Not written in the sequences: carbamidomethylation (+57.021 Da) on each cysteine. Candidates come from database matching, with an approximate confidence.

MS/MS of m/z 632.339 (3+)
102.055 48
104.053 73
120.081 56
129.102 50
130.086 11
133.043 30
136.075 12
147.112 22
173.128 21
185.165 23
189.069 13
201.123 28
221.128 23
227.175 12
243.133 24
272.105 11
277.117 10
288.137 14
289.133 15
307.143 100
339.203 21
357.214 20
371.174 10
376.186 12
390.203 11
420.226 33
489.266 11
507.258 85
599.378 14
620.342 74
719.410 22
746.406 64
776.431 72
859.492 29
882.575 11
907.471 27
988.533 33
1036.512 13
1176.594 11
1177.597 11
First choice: KEVFELLEMGVLSLCK (99%)
Modifications: only the fixed ones
Monoisotopic mass: 1893.9944 Da
Intensity explained: 91%
Backbone bonds with an ion: 11 of 15
Protein: Protein CMSS1 (CMSS1, Q9BQ75)
Protein positions: 255-270
Neutral mass: 1893.995 Da
Assignments: immonium E (102.06) | immonium M (104.05) | immonium F (120.08) | y1-H2O (129.10) | y1-NH3 (130.09) | immonium C(cam) (133.04) | y1 (147.11) | int(LS-CO) (173.13) | int(MG) (189.07) | int(LS) (201.12) | int(LL) (227.18) | int(EL) (243.13) | int(FE) (277.12) | int(MGV) (288.14) | y2-H2O (289.13) | y2 (307.14) | b3-H2O (339.20) | b3 (357.21) | int(EVF) (376.19) | int(FEL) (390.20) | y3 (420.23) | int(VFEL) (489.27) | y4 (507.26) | y5 (620.34) | y6 (719.41) | b6 (746.41) | y7 (776.43) | b7 (859.49) | y8 (907.47) | b8 (988.53) | y9 (1036.51) | b10 (1176.59) | b10 13C (1177.60)

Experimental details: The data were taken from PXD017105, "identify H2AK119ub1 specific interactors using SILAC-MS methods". Organism: Homo sapiens. Sample details: strain: HEK293T; material: nuclear extract pull-down; extract: mononucleosome pull-down, in-gel digest; bait: H2AK119ub1 mononucleosome and unmodified H2A mononucleosome mixed. Digestion was done with trypsin. Spectra were recorded on Q Exactive using HCD fragmentation.